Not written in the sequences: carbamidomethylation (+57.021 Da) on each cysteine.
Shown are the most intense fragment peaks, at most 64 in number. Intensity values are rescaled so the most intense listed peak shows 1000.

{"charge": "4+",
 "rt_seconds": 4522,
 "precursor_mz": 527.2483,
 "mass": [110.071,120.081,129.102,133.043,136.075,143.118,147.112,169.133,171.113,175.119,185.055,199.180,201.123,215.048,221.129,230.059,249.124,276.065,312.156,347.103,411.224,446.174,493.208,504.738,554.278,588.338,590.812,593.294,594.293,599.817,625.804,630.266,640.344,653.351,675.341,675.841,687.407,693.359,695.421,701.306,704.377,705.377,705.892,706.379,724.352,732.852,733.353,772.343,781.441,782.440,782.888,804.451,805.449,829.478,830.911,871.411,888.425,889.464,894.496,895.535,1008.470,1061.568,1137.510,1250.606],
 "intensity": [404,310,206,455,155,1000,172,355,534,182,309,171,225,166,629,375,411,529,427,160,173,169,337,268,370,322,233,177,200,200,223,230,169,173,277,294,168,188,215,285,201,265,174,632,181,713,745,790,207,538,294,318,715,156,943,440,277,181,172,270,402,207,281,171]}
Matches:
- VACDPVDVLEHVAAHCEGK (99%)
PTMs: only the fixed ones; Molecular formula: C88H140N26O30S2; Calculated mass: 2104.9670 Da; Precursor error: -1.4 ppm; Bond coverage: 14 of 18; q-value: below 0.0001; Source protein: Cysteine repeat modular protein B (TGRH88_015880, A0A7J6KC99); Position in protein: 2484-2502; Measured neutral mass: 2104.964 Da
Annotated peaks: immonium H (110.071) | y1-H2O (129.102) | immonium C(cam) (133.043) | a2 (143.118) | y1 (147.112) | b2 (171.113) | int(DPV) (312.156) | int(ACD) (347.103) | int(PVDV) (411.224) | b4 (446.174) | y4 (493.208) | y9++ (504.738) | y15+++ (554.278) | y11++ (625.804) | y5 (630.266) | int(PVDVLE) (653.351) | y12++ (675.341) | y12++ isotope (675.841) | y6 (701.306) | y13++ (732.852) | y13++ isotope (733.353) | y7 (772.343) | y15++ (830.911) | y8 (871.411) | y16++ (888.425) | y9 (1008.470) | y10 (1137.510) | y11 (1250.606)

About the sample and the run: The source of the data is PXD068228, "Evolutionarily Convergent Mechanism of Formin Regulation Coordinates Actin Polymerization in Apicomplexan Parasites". This one is from Toxoplasma gondii ME49. The sample: strain: ME49; extract: in-gel tryptic digest. The proteins were cleaved with trypsin. Acquired on Orbitrap Eclipse.